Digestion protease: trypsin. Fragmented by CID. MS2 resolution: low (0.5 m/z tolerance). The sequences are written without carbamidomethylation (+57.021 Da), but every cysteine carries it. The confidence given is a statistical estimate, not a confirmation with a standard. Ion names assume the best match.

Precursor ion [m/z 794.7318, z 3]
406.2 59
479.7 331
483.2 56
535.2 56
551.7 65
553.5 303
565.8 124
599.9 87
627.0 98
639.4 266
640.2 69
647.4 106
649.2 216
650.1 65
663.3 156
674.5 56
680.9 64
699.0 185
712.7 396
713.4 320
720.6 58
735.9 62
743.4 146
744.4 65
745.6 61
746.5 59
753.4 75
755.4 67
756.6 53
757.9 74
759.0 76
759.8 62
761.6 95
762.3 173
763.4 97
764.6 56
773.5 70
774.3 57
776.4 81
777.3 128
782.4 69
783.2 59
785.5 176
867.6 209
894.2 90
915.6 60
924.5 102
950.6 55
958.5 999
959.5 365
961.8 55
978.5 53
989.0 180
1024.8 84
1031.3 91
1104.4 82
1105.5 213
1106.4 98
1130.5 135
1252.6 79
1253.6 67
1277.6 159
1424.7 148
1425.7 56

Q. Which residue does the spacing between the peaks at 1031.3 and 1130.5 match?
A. Gap: 99.2 | Match: valine (V) | Residue mass: 99.1

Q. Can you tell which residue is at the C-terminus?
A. It is arginine (R).

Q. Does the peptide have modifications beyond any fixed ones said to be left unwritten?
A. None to report.

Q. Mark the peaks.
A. 406.2: y3 +ACR; 535.2: y4 +E; 649.2: y5 +N; 762.3: y6 +I; 958.5: y8 +PV; 479.7: y8^2+; 1105.5: y9 +F; 553.5: y9^2+; 1252.6: y10 +F; 627.0: y10^2+; 1031.3: b9; 1130.5: b10 +V; 565.8: b10^2+; 1277.6: b11 +F; 639.4: b11^2+; 1424.7: b12 +F; 712.7: b12^2+; 761.6: b13^2+ +P; 867.6: b15^2+ +VI; 924.5: b16^2+ +N; 989.0: b17^2+ +E; 1104.4: b19^2+ +AC; 753.4: b7-H2O; 915.6: b16-H2O^2+; 743.4: a7; 1024.8: b18^2+ or y17-H2O^2+; 650.1: y5 isotope; 763.4: y6 isotope; 959.5: y8 isotope; 1106.4: y9 isotope; 1253.6: y10 isotope; 1425.7: b12 isotope

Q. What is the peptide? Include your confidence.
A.
- LSDKDIVEMVFFPVINEACR - firm, 99%

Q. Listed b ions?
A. b9, b10, b11, b12, b13, b15, b16, b17 and b19.